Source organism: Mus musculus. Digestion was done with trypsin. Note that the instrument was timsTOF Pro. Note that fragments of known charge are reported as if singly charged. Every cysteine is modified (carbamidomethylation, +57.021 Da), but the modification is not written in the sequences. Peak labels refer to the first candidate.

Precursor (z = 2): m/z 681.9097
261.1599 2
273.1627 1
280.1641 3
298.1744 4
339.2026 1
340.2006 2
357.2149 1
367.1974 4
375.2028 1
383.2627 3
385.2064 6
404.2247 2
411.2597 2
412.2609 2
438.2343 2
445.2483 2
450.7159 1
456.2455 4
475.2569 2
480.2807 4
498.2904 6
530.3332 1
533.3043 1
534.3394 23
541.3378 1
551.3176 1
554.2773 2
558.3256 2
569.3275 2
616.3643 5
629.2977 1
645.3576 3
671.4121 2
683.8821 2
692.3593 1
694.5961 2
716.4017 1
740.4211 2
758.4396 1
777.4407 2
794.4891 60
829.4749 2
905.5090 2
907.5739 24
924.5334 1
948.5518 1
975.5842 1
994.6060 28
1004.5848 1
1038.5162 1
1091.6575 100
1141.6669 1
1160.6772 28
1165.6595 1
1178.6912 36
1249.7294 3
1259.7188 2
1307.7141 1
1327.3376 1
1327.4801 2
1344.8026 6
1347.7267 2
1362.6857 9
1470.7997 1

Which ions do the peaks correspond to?
* 261.1599 = internal-LF
* 280.1641 = internal-PSL-H2O
* 298.1744 = internal-PSL
* 385.2064 = internal-SPSL
* 404.2247 = y3-NH3
* 411.2597 = internal-PSLL
* 438.2343 = b5-H2O
* 456.2455 = b5
* 534.3394 = y4
* 551.3176 = b6-H2O
* 558.3256 = internal-PSLLF
* 569.3275 = b6
* 616.3643 = y11-H2O^2
* 671.4121 = internal-PSLLFI
* 794.4891 = y6
* 829.4749 = b8
* 907.5739 = y7
* 994.6060 = y8
* 1091.6575 = y9
* 1160.6772 = y10-H2O
* 1178.6912 = y10
* 1249.7294 = y11

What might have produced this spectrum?
LASPSLLFIFVR
Certainty: 99%
Other candidates: none in contention

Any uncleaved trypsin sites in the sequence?
There are none.

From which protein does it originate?
Eukaryotic translation initiation factor 4 gamma 1 (Eif4g1, Q6NZJ6), residues 1269 to 1280.

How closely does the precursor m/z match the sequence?
-1.7 ppm, based on a calculated m/z of 681.9108.